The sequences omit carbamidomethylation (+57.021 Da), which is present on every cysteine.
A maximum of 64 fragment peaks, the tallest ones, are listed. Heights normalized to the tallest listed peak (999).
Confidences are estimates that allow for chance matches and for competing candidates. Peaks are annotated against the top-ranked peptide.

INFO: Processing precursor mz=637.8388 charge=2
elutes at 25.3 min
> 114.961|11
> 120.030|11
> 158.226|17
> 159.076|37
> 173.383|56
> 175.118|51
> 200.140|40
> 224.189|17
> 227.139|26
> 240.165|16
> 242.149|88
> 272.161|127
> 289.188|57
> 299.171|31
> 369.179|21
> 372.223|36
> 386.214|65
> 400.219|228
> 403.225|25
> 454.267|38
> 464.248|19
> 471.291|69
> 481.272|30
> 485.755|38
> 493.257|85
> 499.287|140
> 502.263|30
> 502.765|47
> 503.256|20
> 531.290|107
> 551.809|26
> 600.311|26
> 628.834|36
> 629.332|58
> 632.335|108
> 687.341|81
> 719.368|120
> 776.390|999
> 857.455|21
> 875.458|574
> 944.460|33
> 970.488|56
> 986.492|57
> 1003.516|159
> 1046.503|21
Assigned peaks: 175.118 y(1)+; 531.290 y(5)+; 632.335 y(6)+; 719.368 y(7)+; 776.390 y(8)+; 875.458 y(9)+; 1003.516 y(10)+; 502.263 y(10)++; 159.076 b(2)+; 272.161 b(3)+; 400.219 b(4)+; 499.287 b(5)+; 857.455 y(9)-H2O+; 986.492 y(10)-NH3+; 493.257 y(10)-H2O++; 481.272 b(5)-H2O+; 372.223 a(4)+; 471.291 a(5)+; 628.834 precursor-H2O++; 242.149 int. LQ; 299.171 int. GLQ
Peptide candidates: {"TGLQVGSTGALDR": 0.99}
Modified residues: none; Calculated monoisotopic mass: 1273.6626 Da; Mass error: +0.3 ppm; Cleavages seen: 8 of 12; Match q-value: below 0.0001; Protein match: FtsX-like permease family protein (FEAC_14960, A0A0D8FUV1); Position in protein: 61-73; Organism: Ferrimicrobium acidiphilum; Neutral mass: 1273.663 Da; Residues the ladder does not order: T1-G2, G9-D12
Looks chimeric with: SVHLSATM[Oxidation]TPSVSVDPNR (3+), giving 386.214 y(3)+; 600.311 y(5)+; 687.341 y(6)+; 970.488 y(9)+

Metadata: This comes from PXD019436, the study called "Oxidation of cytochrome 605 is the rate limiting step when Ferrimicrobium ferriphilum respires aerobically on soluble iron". Derived from Ferrimicrobium acidiphilum DSM 19497. Conditions of this sample: strain: DSM 19497; material: cells. The protease used was trypsin. The spectra come from Orbitrap Fusion, and fragmentation was by HCD.